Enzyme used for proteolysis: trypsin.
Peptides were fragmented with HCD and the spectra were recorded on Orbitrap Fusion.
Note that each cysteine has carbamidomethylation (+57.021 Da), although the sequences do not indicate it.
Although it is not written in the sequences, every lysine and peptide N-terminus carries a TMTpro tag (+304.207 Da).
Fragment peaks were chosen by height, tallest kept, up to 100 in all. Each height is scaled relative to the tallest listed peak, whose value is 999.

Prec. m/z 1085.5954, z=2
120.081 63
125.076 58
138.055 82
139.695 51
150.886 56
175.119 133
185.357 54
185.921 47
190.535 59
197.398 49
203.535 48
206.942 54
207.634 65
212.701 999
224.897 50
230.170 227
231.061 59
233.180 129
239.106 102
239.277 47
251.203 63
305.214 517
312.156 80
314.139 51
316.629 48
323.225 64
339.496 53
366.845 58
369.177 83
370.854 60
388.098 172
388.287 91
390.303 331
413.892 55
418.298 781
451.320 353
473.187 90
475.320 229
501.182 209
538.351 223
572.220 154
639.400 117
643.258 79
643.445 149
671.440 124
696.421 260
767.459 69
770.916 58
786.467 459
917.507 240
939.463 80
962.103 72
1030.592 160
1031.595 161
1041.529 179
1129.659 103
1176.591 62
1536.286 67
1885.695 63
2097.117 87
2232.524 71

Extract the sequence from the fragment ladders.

The precursor, m/z 1085.5954 with charge state 2+, has neutral mass 2169.176 Da.

Series: y; read from: C-terminus; start: water plus a proton (19.018):
y1 451.320: +432.302 = K(+304.21)
y2 538.351: +87.031 = S
y3 639.400: +101.049 = T
y4 696.421: +57.021 = G
y5 767.459: +71.038 = A
y7 1041.529: +274.070 = a gap, perhaps C(+57.02) + N
From the final y ion to the full peptide (MH+): 1128.65 = a gap (residues unknown)

b ions read from the N-terminal end; the starting point is a proton (1.007):
b1 418.298: +417.291 = L/I with the terminal +304.21
b2 475.320: +57.022 = G
b4 671.440: +196.120 = a gap, perhaps P + V
b5 786.467: +115.027 = D
b6 917.507: +131.040 = M
b7 1030.592: +113.085 = L/I
b8 1129.659: +99.067 = V

What the steps support is LG[gap 196.120]DMLV[gap 274.070]AGTSK; they leave the rest open. L stands for leucine or isoleucine, which have the same mass.

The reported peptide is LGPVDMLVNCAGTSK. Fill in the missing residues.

- PV: calculated 196.121, observed 196.120
- NC[Carbamidomethyl]: calculated 274.074, observed 274.070
The peptide's calculated mass is 2169.178 Da.

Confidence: confident
Explained peaks:
- 451.32: y_1
- 538.35: y_2
- 639.40: y_3
- 696.42: y_4
- 767.46: y_5
- 1041.53: y_7
- 418.30: b_1
- 475.32: b_2
- 671.44: b_4
- 786.47: b_5
- 917.51: b_6
- 1030.59: b_7
- 1129.66: b_8
- 390.30: a_1
- 643.45: a_4
- 312.16: int PVD
- 369.18: int GPVD
- 305.21: cleaved tag
- 1031.60: b_7 M+1